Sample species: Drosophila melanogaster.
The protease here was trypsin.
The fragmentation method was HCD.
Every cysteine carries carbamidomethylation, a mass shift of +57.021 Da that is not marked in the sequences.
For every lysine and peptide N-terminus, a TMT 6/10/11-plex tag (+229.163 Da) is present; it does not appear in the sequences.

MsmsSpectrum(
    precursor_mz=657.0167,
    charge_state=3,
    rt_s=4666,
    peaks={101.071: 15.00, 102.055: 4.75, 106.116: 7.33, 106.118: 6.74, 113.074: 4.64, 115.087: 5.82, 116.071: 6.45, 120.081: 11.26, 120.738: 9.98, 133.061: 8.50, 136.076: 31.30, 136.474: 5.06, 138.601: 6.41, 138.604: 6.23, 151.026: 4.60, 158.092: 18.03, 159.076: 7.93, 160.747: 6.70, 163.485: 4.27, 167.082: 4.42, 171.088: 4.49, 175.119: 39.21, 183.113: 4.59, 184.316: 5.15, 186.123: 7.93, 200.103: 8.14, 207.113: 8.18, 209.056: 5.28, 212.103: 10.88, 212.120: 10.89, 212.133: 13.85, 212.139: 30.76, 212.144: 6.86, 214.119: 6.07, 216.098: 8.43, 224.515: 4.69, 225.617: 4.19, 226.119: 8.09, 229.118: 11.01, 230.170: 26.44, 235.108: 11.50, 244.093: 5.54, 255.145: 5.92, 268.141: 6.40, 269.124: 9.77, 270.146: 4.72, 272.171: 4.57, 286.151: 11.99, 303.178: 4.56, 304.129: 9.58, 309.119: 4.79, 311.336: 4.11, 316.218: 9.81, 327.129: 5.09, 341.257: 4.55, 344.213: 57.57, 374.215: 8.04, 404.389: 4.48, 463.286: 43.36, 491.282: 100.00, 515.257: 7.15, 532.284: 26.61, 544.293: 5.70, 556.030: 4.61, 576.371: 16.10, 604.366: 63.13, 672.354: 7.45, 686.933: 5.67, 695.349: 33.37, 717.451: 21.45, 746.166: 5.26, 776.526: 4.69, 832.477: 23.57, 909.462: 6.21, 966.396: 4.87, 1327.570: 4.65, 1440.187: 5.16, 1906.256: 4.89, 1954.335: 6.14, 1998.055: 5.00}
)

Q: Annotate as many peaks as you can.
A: 175.119 y1, 303.178 y2, 374.215 y3, 532.284 y5, 695.349 y6, 344.213 b1, 491.282 b2, 604.366 b3, 717.451 b4, 832.477 b5, 158.092 y1-NH3, 286.151 y2-NH3, 515.257 y5-NH3, 316.218 a1, 463.286 a2, 576.371 a3, 159.076 int. AS, 186.123 int. NV-CO, 200.103 int. AQ, 207.113 int. YA-CO, 214.119 int. NV, 216.098 int. TN, 229.118 int. LD, 235.108 int. YA, 244.093 int. DQ, 101.071 imm. Q, 120.081 imm. F, 136.076 imm. Y, 230.170 cleaved tag

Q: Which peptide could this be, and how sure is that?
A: NFILDQTNVYASAQR
Match probability: 99%